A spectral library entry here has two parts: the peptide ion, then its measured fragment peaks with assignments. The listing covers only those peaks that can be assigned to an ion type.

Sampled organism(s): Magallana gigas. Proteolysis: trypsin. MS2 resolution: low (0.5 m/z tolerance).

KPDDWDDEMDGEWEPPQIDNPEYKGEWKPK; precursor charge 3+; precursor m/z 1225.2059
- MZ: 558.57, i: 467, id: y4+
- MZ: 631.62, i: 511, id: y10++
- MZ: 688.71, i: 1159, id: y11++
- MZ: 744.52, i: 827, id: y6+
- MZ: 757.45, i: 1146, id: b6+
- MZ: 842.32, i: 2084, id: y21-H2O+++
- MZ: 872.40, i: 865, id: b7+ or y7+
- MZ: 963.68, i: 9999, id: y16++
- MZ: 1028.31, i: 495, id: y17++
- MZ: 1035.61, i: 989, id: y8+
- MZ: 1150.35, i: 2018, id: b19++ or y28+++
- MZ: 1182.58, i: 951, id: y29+++
- MZ: 1213.95, i: 3259, id: y20++
- MZ: 1247.41, i: 1909, id: b10+
- MZ: 1261.75, i: 554, id: y10+
- MZ: 1262.68, i: 446, id: y10+ isotope
- MZ: 1337.31, i: 1221, id: y22++
- MZ: 1375.74, i: 820, id: y11+
- MZ: 1401.88, i: 1006, id: y23++ or b23++
- MZ: 1450.46, i: 904, id: y24-H2O++
- MZ: 1459.22, i: 601, id: y24++
- MZ: 1516.90, i: 633, id: y25++
- MZ: 1558.98, i: 437, id: b26++
- MZ: 1603.93, i: 651, id: y13+
- MZ: 1604.84, i: 469, id: y13+ isotope
- MZ: 1609.95, i: 555, id: y26++
- MZ: 1667.32, i: 717, id: y27++
- MZ: 1715.98, i: 1166, id: b28++ or y28-H2O++
- MZ: 1724.86, i: 671, id: y28++
- MZ: 1730.62, i: 831, id: b14-H2O+
- MZ: 1731.43, i: 430, id: b14-H2O+ isotope
- MZ: 1748.63, i: 3486, id: b14+
- MZ: 1749.59, i: 3283, id: b14+ isotope
Estimated confidence: secure

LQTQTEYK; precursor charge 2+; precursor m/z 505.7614
- MZ: 225.20, i: 303, id: b2-NH3+
- MZ: 242.22, i: 964, id: b2+
- MZ: 310.29, i: 340, id: y2+
- MZ: 449.44, i: 246, id: y7++
- MZ: 496.86, i: 9999, id: p-H2O++
- MZ: 668.39, i: 228, id: y5+
- MZ: 683.39, i: 215, id: b6-H2O+
- MZ: 701.35, i: 230, id: b6+
- MZ: 751.39, i: 239, id: y6-H2O+
- MZ: 769.42, i: 3366, id: y6+
- MZ: 770.40, i: 1252, id: y6+ isotope
Estimated confidence: secure

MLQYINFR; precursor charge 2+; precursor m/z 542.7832
- MZ: 217.15, i: 2744, id: a2+
- MZ: 245.15, i: 2055, id: b2+
- MZ: 322.29, i: 1282, id: y2+
- MZ: 373.26, i: 3440, id: b3+
- MZ: 374.27, i: 405, id: b3+ isotope
- MZ: 420.85, i: 5556, id: y6++
- MZ: 436.28, i: 4038, id: y3+
- MZ: 437.28, i: 799, id: y3+ isotope
- MZ: 477.43, i: 1730, id: y7++
- MZ: 508.26, i: 885, id: a4+
- MZ: 534.01, i: 3374, id: p-H2O++
- MZ: 536.15, i: 2400, id: b4+
- MZ: 549.30, i: 2839, id: y4+
- MZ: 550.30, i: 701, id: y4+ isotope
- MZ: 631.26, i: 458, id: b5-H2O+
- MZ: 649.34, i: 2695, id: b5+
- MZ: 650.38, i: 579, id: b5+ isotope
- MZ: 712.40, i: 9999, id: y5+
- MZ: 713.39, i: 3112, id: y5+ isotope
- MZ: 823.42, i: 455, id: y6-NH3+
- MZ: 840.43, i: 8344, id: y6+
- MZ: 841.38, i: 3108, id: y6+ isotope
- MZ: 882.45, i: 803, id: a7+
- MZ: 953.56, i: 414, id: y7+
Estimated confidence: secure

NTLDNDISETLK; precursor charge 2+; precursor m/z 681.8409
- MZ: 216.09, i: 284, id: b2+
- MZ: 490.34, i: 355, id: y4+
- MZ: 574.45, i: 1027, id: y10++
- MZ: 577.35, i: 1360, id: y5+
- MZ: 578.35, i: 308, id: y5+ isotope
- MZ: 673.00, i: 9999, id: p-H2O++
- MZ: 690.45, i: 539, id: y6+
- MZ: 768.44, i: 302, id: b7-H2O+
- MZ: 769.40, i: 598, id: b7-NH3+
- MZ: 770.41, i: 283, id: b7-NH3+ isotope
- MZ: 786.42, i: 373, id: b7+
- MZ: 805.47, i: 927, id: y7+
- MZ: 806.47, i: 287, id: y7+ isotope
- MZ: 919.53, i: 954, id: y8+
- MZ: 920.52, i: 370, id: y8+ isotope
- MZ: 1034.50, i: 3012, id: y9+
- MZ: 1035.47, i: 1020, id: y9+ isotope
- MZ: 1147.61, i: 2098, id: y10+
- MZ: 1148.56, i: 858, id: y10+ isotope
Estimated confidence: secure

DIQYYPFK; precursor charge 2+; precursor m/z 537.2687
- MZ: 201.08, i: 3117, id: a2+
- MZ: 229.07, i: 1590, id: b2+
- MZ: 294.26, i: 204, id: y2+
- MZ: 357.27, i: 1606, id: b3+
- MZ: 358.28, i: 141, id: b3+ isotope
- MZ: 391.24, i: 1738, id: y3+
- MZ: 392.32, i: 184, id: y3+ isotope
- MZ: 423.32, i: 9999, id: y6++
- MZ: 520.12, i: 2152, id: b4+
- MZ: 521.24, i: 666, id: b4+ isotope
- MZ: 528.32, i: 4611, id: p-H2O++
- MZ: 554.28, i: 1645, id: y4+
- MZ: 555.42, i: 380, id: y4+ isotope
- MZ: 683.29, i: 1150, id: b5+
- MZ: 684.24, i: 540, id: b5+ isotope
- MZ: 717.34, i: 4895, id: y5+
- MZ: 718.40, i: 2541, id: y5+ isotope
- MZ: 780.37, i: 264, id: b6+
- MZ: 828.48, i: 416, id: y6-NH3+
- MZ: 829.32, i: 164, id: y6-NH3+ isotope
- MZ: 845.38, i: 6708, id: y6+
- MZ: 846.39, i: 3520, id: y6+ isotope
- MZ: 927.39, i: 200, id: b7+
Estimated confidence: secure

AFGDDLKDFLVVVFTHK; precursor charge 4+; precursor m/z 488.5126
- MZ: 191.12, i: 374, id: a2+
- MZ: 219.16, i: 231, id: b2+
- MZ: 506.19, i: 177, id: b5+
- MZ: 532.35, i: 178, id: y4+
- MZ: 578.64, i: 9999, id: y15+++
- MZ: 627.65, i: 1922, id: y16+++
Estimated confidence: secure